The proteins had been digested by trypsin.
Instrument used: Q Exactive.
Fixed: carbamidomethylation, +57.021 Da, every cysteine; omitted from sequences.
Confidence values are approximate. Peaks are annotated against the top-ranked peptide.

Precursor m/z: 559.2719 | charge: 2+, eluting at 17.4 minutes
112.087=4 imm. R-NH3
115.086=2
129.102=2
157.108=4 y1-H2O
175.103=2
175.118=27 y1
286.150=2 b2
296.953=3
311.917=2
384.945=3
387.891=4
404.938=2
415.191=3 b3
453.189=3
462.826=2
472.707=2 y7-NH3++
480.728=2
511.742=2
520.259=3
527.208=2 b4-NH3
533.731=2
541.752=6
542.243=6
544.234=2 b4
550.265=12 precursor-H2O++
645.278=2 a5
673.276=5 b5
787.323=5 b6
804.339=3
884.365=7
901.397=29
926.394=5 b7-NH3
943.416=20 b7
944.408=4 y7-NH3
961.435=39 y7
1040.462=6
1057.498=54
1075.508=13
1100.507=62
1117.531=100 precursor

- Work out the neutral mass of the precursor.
  1116.529 Da, where the mass equals 2 times (m/z − 1.00728).

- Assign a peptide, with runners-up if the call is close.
  REEEENRR, 0.99